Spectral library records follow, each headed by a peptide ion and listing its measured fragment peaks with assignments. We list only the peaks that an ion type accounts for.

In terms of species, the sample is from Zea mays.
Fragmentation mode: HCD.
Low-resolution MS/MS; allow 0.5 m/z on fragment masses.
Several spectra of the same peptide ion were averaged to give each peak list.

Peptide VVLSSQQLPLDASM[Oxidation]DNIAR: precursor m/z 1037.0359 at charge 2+
171.2: 11 = a(2)
175.1: 9 = y(1)
199.2: 20 = b(2)
246.2: 7 = y(2)
312.3: 8 = b(3)
399.2: 7 = b(4)
458.3: 7 = a(5)
473.3: 18 = y(4)
474.4: 7 = y(4)+i
614.3: 7 = b(6)
725.4: 7 = b(7)-NH3
742.6: 15 = b(7)
822.5: 8 = y(7)
855.6: 10 = b(8)
893.6: 17 = y(8)
1008.5: 8 = y(9)
1218.7: 100 = y(11)
1219.7: 57 = y(11)+i
1331.7: 19 = y(12)
1332.9: 12 = y(12)+i
Probability correct: 99%

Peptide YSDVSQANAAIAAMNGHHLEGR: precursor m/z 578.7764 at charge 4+
175.2: 22 = y(1)
215.1: 11 = y(2)-NH3
232.2: 26 = y(2)
361.2: 13 = y(3)
366.2: 14 = b(3)
465.3: 9 = b(4)
525.9: 32 = y(9)²⁺
597.0: 100 = y(11)²⁺
653.6: 54 = y(12)²⁺
872.7: 4 = y(17)-NH3²⁺
919.5: 27 = y(8)
920.5: 12 = y(8)+i
1050.6: 14 = y(9)
1192.6: 15 = y(11)
Probability correct: 99%

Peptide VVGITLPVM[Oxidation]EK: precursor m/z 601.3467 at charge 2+
147.1: 5 = y(1)
171.1: 100 = a(2)
199.1: 49 = b(2)
256.1: 47 = b(3)
258.1: 5 = y(2)-H2O
341.2: 18 = a(4)
367.2: 5 = y(6)²⁺
369.2: 7 = b(4)
405.2: 2 = y(3)-H2O
423.1: 17 = y(3)
619.3: 87 = y(5)
620.3: 21 = y(5)+i
732.4: 17 = y(6)
833.4: 44 = y(7)
985.4: 2 = y(9)-H2O
1003.5: 45 = y(9)
1004.5: 36 = y(9)+i
1102.6: 3 = y(10)
Probability correct: 99%